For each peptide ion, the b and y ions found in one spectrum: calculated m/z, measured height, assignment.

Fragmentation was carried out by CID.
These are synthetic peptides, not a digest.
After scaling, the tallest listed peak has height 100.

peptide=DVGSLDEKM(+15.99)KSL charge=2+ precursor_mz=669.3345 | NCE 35
m=215.103 i=12 [b2]
m=219.134 i=7 [y2]
m=272.124 i=9 [b3]
m=347.229 i=10 [y3]
m=359.156 i=16 [b4]
m=433.718 i=4 [y7++]
m=472.240 i=10 [b5]
m=490.260 i=9 [y8++]
m=494.264 i=17 [y4]
m=533.776 i=21 [y9++]
m=560.271 i=40 [b10++]
m=562.287 i=80 [y10++]
m=587.267 i=23 [b6]
m=603.787 i=100 [b11++]
m=611.821 i=85 [y11++]
m=622.359 i=27 [y5]
m=716.310 i=16 [b7]
m=751.402 i=48 [y6]
m=844.405 i=12 [b8]
m=866.429 i=56 [y7]
m=979.513 i=23 [y8]
m=991.440 i=30 [b9]
m=1066.545 i=6 [y9]
m=1119.535 i=23 [b10]
m=1123.566 i=26 [y10]

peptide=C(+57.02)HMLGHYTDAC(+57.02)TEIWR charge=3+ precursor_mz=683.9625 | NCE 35
m=298.097 i=24 [b2]
m=300.125 i=3 [b5++]
m=361.198 i=21 [y2]
m=368.655 i=12 [b6++]
m=429.137 i=18 [b3]
m=432.705 i=9 [y6++]
m=450.186 i=24 [b7++]
m=468.224 i=6 [y7++]
m=474.282 i=26 [y3]
m=500.710 i=65 [b8++]
m=525.737 i=9 [y8++]
m=542.221 i=12 [b4]
m=558.224 i=47 [b9++]
m=576.261 i=15 [y9++]
m=593.742 i=35 [b10++]
m=599.243 i=18 [b5]
m=603.325 i=29 [y4]
m=657.793 i=18 [y10++]
m=704.373 i=41 [y5]
m=724.281 i=9 [b12++]
m=726.322 i=9 [y11++]
m=736.302 i=32 [b6]
m=754.833 i=24 [y12++]
m=788.802 i=26 [b13++]
m=811.375 i=35 [y13++]
m=845.345 i=21 [b14++]
m=864.403 i=47 [y6]
m=876.895 i=100 [y14++]
m=899.365 i=9 [b7]
m=935.440 i=35 [y7]
m=938.384 i=15 [b15++]
m=945.425 i=6 [y15++]
m=1050.467 i=38 [y8]
m=1151.515 i=35 [y9]
m=1186.477 i=6 [b10]
m=1314.578 i=9 [y10]

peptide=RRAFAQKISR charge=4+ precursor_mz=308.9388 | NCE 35
m=128.754 i=13 [b3+++]
m=157.108 i=2 [b2++]
m=175.119 i=5 [y1]
m=188.121 i=19 [y3++]
m=244.142 i=7 [b6+++]
m=252.169 i=5 [y4++]
m=262.151 i=78 [y2]
m=266.161 i=5 [b4++]
m=286.840 i=3 [b7+++]
m=301.680 i=18 [b5++]
m=324.535 i=45 [b8+++]
m=351.716 i=12 [y6++]
m=353.545 i=2 [b9+++]
m=359.549 i=5 [y9+++]
m=365.709 i=38 [b6++]
m=375.235 i=55 [y3]
m=425.251 i=2 [y7++]
m=429.756 i=100 [b7++]
m=460.769 i=2 [y8++]
m=503.330 i=3 [y4]

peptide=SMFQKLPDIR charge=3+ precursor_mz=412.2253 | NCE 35
m=219.080 i=9 [b2]
m=250.645 i=8 [y4++]
m=288.203 i=9 [y2]
m=366.148 i=1 [b3]
m=368.197 i=17 [b6++]
m=371.235 i=2 [y6++]
m=403.230 i=5 [y3]
m=435.264 i=3 [y7++]
m=500.283 i=22 [y4]
m=508.798 i=100 [y8++]
m=574.318 i=2 [y9++]
m=622.302 i=2 [b5]
m=735.386 i=3 [b6]

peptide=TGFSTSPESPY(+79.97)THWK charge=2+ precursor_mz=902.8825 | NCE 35
m=306.145 i=2 [b3]
m=333.192 i=3 [y2]
m=393.177 i=3 [b4]
m=470.251 i=4 [y3]
m=494.225 i=1 [b5]
m=499.710 i=2 [y7++]
m=564.232 i=2 [y8++]
m=571.299 i=6 [y4]
m=581.257 i=5 [b6]
m=612.758 i=13 [y9++]
m=656.274 i=7 [y10++]
m=706.798 i=7 [y11++]
m=736.790 i=3 [b13++]
m=750.314 i=11 [y12++]
m=807.352 i=6 [b8]
m=814.328 i=4 [y5]
m=823.848 i=17 [y13++]
m=829.830 i=5 [b14++]
m=852.359 i=4 [y14++]
m=894.384 i=2 [b9]
m=911.381 i=25 [y6]
m=998.413 i=35 [y7]
m=1127.456 i=5 [y8]
m=1224.509 i=100 [y9]
m=1234.466 i=1 [b11]
m=1311.541 i=24 [y10]
m=1335.514 i=1 [b12]
m=1412.588 i=6 [y11]
m=1472.573 i=5 [b13]
m=1499.620 i=2 [y12]
m=1658.652 i=2 [b14]